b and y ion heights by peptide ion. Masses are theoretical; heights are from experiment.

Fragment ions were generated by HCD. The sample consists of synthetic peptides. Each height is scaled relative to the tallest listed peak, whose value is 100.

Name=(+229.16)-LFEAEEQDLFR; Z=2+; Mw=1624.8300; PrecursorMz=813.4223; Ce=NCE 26
ProductMz;I(rel) %;ion
175.119;32;y(1)
322.187;6;y(2)
343.254;60;b(1)
435.271;100;y(3)
490.323;20;b(2)
550.298;4;y(4)
619.365;38;b(3)
678.357;25;y(5)
690.402;19;b(4)
807.400;24;y(6)
819.445;29;b(5)
936.442;8;y(7)
948.488;30;b(6)
1007.479;31;y(8)
1136.522;19;y(9)
1191.573;80;b(8)
1283.590;53;y(10)
1304.657;18;b(9)
1451.726;17;b(10)

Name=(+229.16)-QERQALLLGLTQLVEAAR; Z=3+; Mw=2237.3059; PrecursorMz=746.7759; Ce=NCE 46
ProductMz;I(rel) %;ion
175.119;100;y(1)
246.156;15;y(2)
317.193;46;y(3)
322.190;37;b(3)^2
358.229;28;b(1)
386.219;20;b(4)^2
421.738;60;b(5)^2
446.236;21;y(4)
478.280;80;b(6)^2
487.271;24;b(2)
534.822;47;b(7)^2
545.304;35;y(5)
591.364;35;b(8)^2
619.875;82;b(9)^2
643.372;11;b(3)
658.388;39;y(6)
676.417;31;b(10)^2
726.940;11;b(11)^2
786.447;22;y(7)
790.970;11;b(12)^2
842.468;14;b(5)
876.528;9;y(16)^2
887.495;25;y(8)
955.552;17;b(6)
1057.600;31;y(10)
1068.636;10;b(7)
1170.684;14;y(11)
1238.742;15;b(9)
1283.768;10;y(12)

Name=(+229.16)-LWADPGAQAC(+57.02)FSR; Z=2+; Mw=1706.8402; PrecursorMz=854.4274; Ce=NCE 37
ProductMz;I(rel) %;ion
175.119;8;y(1)
262.151;3;y(2)
343.254;31;b(1)
409.219;2;y(3)
529.334;13;b(2)
569.250;2;y(4)
600.371;8;b(3)
640.287;3;y(5)
715.398;43;b(4)
768.346;2;y(6)
839.383;1;y(7)
869.472;4;b(6)
896.404;2;y(8)
940.509;4;b(7)
993.457;100;y(9)
1068.568;2;b(8)
1108.484;2;y(10)
1139.605;1;b(9)
1179.521;2;y(11)
1365.600;4;y(12)